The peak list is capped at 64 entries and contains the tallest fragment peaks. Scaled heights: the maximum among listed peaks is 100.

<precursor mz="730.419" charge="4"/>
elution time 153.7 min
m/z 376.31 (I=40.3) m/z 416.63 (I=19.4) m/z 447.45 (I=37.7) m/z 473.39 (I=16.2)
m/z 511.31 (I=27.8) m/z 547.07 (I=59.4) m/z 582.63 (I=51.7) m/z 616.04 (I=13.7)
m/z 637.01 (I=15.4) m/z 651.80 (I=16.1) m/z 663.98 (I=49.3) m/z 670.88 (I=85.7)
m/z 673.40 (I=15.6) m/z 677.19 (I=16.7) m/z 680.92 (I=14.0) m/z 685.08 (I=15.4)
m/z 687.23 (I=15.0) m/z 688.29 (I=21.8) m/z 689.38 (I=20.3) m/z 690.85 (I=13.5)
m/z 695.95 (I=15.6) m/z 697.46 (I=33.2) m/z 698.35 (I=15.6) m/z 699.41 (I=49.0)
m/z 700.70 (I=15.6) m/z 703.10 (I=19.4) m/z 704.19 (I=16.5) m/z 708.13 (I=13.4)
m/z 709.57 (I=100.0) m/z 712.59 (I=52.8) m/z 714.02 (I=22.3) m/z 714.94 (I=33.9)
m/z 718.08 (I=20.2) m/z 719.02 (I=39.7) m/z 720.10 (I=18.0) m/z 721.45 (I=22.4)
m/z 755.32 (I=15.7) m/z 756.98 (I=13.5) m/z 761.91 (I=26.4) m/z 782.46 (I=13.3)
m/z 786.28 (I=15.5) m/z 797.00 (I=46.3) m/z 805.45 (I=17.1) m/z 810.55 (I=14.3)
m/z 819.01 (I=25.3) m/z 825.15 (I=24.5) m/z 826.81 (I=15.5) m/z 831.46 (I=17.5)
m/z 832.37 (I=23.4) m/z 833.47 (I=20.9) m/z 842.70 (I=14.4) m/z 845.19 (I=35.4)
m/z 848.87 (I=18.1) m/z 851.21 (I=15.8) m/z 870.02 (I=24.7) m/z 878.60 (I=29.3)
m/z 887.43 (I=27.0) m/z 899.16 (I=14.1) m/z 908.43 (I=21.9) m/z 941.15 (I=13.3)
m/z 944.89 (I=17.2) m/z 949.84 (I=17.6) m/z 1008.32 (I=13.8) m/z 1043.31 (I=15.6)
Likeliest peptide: [+229.1629]-QPLVAK[+42.0106]LAAYAQYQATLQNQAK[+229.1629] (confidence 99%)
Modifications: a TMT 6/10/11-plex tag on the N-terminus, acetylation on K6 and a TMT 6/10/11-plex tag on K22
Chemical formula: C127[13C]8H218N32[15N]2O37
Matched intensity: 33%
Bond coverage: 10 of 21
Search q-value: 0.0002
Observed mass: 2917.647 Da
Order not fixed by the main ion series: Q1-L7, Q14-A15, T16-Q20
Marked peaks: 376.31 y1+, 447.45 y2+, 511.31 b7++, 547.07 b8++, 582.63 b9++, 616.04 y9++, 663.98 b10++, 697.46 y10++, 699.41 b11++, 721.45 b5-NH3+, 797.00 y12++, 845.19 b13++, 878.60 y13++, 944.89 b15++, 949.84 y15++

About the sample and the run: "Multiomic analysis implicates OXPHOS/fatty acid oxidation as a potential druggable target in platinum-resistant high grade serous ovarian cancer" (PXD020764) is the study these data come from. Biological source: Homo sapiens. Sample details: material: cells; health: high grade serous ovarian cancer; extract: acetyl-lysine peptide enrichment (acetylome); multiplexed conditions: cell line pairs (platinum-sensitive and resistant), carboplatin 8 h, 24 h or vehicle, plus bridge channel. The protease used was trypsin. The spectra come from Orbitrap Fusion, and fragmentation was by CID. Fragment m/z values are accurate only to about 0.5.